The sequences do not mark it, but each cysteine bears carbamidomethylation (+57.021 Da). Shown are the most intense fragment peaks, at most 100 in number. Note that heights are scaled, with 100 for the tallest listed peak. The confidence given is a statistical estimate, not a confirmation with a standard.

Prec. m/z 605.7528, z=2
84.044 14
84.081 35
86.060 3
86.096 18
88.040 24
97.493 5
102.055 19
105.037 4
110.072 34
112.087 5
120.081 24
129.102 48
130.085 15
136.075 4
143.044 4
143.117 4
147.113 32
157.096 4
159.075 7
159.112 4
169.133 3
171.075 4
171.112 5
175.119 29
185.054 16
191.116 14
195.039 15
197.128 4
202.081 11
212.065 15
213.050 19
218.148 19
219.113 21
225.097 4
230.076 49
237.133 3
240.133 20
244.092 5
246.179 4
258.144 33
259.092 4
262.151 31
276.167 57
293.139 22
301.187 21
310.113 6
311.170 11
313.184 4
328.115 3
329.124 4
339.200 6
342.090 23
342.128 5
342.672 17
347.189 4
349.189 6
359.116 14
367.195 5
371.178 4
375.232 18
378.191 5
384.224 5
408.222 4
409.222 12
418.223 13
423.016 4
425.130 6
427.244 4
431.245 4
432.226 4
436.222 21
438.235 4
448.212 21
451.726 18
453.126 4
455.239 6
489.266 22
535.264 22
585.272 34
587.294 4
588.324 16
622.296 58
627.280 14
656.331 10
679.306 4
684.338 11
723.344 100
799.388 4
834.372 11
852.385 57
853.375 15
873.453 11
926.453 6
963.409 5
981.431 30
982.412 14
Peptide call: DNEETSCLSR [near certain, 99%]
PTMs: only the fixed ones
Chemical formula: C45H75N15O22S
Bond coverage: 8 of 9
Annotated peaks: E-18 immonium = 84.044; L/I immonium = 86.096; a1 = 88.040; E immonium = 102.055; R-17 immonium = 112.087; y1 = 175.119; a2 = 202.081; b2-18 = 212.065; b2-17 = 213.050; b2 = 230.076; y2 = 262.151; b3-17 = 342.090; b3 = 359.116; y3 = 375.232; y4 = 535.264; y5 = 622.296; y6 = 723.344; y7-18 = 834.372; y7 = 852.385; y8-18 = 963.409; y8 = 981.431

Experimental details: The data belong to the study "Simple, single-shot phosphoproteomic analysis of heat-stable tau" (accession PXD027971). The study covers Macaca mulatta and Rattus norvegicus. Protease: trypsin. Acquisition was done on Q Exactive.